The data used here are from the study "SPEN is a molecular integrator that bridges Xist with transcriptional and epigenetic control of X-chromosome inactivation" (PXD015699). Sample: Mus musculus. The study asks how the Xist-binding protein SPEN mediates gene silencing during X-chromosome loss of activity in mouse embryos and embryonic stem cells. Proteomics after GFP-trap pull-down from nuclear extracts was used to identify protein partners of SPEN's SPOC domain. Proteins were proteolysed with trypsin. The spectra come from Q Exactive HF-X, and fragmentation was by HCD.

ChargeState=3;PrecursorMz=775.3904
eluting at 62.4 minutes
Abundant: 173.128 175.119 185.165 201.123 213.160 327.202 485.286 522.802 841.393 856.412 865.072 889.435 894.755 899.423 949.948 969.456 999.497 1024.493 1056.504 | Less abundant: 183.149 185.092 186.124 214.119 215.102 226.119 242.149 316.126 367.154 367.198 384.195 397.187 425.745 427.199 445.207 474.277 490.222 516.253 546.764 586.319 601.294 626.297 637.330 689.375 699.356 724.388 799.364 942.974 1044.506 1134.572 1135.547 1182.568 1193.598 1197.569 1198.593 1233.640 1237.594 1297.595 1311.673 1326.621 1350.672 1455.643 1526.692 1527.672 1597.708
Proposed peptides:
- IVNVTSLAAEEDLGGMSGNKYR (confidence 0.99)
PTMs: none | Formula: C98H162N28O35S | Calculated monoisotopic mass: 2323.1478 Da | Precursor mass error: +0.7 ppm | Share of listed intensity explained: 29% | Backbone bonds with an ion: 11 of 21 | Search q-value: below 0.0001 | Protein's organism: Mus musculus | Neutral mass: 2323.149 Da | Residues the ladder does not order: I1-V2, S6-L7, D12-L13, G14-Y21
Ions assigned:
| m/z | ion |
|---|---|
| 185.165 | a2 |
| 175.119 | y1 |
| 949.948 | y18(2+) |
| 327.202 | b3 |
| 969.456 | y9 |
| 1056.504 | y20(2+) |
| 899.423 | y17(2+) |
| 213.160 | b2 |
| 799.364 | y15(2+) |
| 1197.569 | y11 |
| 1526.692 | y14 |
| 1326.621 | y12 |
| 1455.643 | y13 |
| 1597.708 | y15 |